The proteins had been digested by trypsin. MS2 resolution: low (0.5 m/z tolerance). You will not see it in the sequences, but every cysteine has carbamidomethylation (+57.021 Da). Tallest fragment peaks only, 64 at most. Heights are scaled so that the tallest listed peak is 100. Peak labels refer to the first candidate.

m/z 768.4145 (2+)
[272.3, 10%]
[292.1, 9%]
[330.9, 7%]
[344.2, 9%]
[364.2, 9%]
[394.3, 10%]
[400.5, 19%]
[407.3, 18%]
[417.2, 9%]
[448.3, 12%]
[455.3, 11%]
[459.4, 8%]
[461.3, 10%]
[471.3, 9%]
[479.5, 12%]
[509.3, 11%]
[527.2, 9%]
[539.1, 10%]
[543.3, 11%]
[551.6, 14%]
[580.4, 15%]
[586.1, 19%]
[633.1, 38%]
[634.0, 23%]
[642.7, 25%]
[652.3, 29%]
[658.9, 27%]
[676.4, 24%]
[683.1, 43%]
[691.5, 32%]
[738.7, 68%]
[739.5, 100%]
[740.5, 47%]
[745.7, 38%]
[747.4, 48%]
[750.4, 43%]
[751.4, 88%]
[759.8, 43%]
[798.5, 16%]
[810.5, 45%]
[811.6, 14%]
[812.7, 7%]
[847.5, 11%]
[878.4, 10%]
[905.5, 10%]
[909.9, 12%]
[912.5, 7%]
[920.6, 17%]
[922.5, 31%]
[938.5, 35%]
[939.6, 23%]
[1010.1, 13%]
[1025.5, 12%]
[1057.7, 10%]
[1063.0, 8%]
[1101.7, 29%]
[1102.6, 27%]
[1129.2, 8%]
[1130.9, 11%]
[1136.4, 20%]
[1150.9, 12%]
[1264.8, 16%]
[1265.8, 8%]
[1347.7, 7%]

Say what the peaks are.
739.5 -> y6+ | 740.5 -> y6+ isotope | 810.5 -> y7+ | 759.8 -> precursor-H2O++ | 633.1 -> y10++ or b11++ | 938.5 -> y8+ | 1101.7 -> y9+ | 939.6 -> y8+ isotope | 400.5 -> y3+ | 407.3 -> a4+ | 920.6 -> y8-H2O+ | 1264.8 -> y10+ or b11+ | 580.4 -> b5-H2O+ | 811.6 -> y7+ isotope | 551.6 -> y9++ | 272.3 -> y2+ or b3+ | 417.2 -> b4-H2O+

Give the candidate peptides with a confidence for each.
- ATVYYQAPLEKPR, probability 98%

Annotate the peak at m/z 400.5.
That's y3+ at m/z 400.5, in other words the last 3 residues (KPR), charge 1+.

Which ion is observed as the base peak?
The peak at m/z 739.5 belongs to y6+, i.e. the last 6 residues (PLEKPR), charge 1+.

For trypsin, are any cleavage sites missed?
None were missed.

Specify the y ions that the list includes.
y3, y6, y7, y8 and y9.